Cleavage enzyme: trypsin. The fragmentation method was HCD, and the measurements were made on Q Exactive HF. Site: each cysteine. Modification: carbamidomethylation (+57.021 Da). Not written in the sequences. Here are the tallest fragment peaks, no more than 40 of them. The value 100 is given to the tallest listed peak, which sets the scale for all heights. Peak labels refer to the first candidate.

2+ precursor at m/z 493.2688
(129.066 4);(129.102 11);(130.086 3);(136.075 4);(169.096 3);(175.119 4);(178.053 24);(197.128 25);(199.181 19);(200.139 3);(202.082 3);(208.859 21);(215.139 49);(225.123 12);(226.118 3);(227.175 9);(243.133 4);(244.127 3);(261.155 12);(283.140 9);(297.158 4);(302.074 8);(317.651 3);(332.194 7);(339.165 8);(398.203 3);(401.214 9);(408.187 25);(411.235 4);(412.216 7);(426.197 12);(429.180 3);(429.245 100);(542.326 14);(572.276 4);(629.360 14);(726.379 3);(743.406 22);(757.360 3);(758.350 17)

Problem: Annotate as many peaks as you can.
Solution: y2 = 261.155 | y3 = 332.194 | y4 = 429.245 | y5 = 542.326 | y6 = 629.360 | y7 = 743.406 | b2 = 243.133 | y1-H2O = 129.102 | y1-NH3 = 130.086 | y2-NH3 = 244.127 | y4-H2O = 411.235 | y4-NH3 = 412.216 | y7-NH3 = 726.379 | b2-H2O = 225.123 | b3-H2O = 339.165 | b4-H2O = 426.197 | a2 = 215.139 | PA internal = 169.096 | NS internal = 202.082 | PAN internal = 283.140

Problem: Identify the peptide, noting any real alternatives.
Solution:
  EINSLPANK: 99%